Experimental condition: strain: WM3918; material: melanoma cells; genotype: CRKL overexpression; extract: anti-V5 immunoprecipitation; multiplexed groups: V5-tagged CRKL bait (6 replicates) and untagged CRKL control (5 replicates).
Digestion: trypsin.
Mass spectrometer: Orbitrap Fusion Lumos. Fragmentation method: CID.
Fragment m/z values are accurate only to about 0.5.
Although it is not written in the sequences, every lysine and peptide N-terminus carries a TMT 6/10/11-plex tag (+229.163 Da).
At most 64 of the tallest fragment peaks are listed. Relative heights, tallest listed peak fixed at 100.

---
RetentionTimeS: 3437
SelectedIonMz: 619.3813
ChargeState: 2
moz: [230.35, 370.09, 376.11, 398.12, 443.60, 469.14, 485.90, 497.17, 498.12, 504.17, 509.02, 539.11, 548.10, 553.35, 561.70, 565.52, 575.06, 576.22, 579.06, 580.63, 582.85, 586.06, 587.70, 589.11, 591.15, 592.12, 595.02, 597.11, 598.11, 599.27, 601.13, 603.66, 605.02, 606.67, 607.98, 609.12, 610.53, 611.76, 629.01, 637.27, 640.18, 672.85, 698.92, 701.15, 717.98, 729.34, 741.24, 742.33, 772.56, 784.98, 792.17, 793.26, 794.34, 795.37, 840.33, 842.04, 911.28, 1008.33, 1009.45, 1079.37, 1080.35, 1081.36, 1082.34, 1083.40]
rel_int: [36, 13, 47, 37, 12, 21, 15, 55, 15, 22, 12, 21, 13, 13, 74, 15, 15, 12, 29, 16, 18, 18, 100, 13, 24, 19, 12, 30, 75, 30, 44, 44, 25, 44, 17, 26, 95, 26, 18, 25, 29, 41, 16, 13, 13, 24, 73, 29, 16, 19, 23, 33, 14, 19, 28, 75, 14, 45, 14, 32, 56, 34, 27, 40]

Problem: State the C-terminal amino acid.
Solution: Lysine (K)

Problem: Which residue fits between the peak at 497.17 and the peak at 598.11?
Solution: The match is threonine (T): gap 100.94, residue mass 101.05.

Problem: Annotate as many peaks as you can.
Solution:
- 376.11: y1 +K
- 539.11: y2 +Y
- 640.18: y3 +T
- 741.24: y4 +T
- 840.33: y5 +V
- 911.28: y6 +A
- 398.12: b2 +PA
- 497.17: b3 +V
- 598.11: b4 +T
- 370.09: a2
- 469.14: a3
- 610.53: precursor-H2O++
- 498.12: b3 isotope
- 599.27: b4 isotope
- 742.33: y4 isotope

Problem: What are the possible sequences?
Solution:
- PAVTTYK (very high)

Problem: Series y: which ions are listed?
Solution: y1, y2, y3, y4, y5 and y6.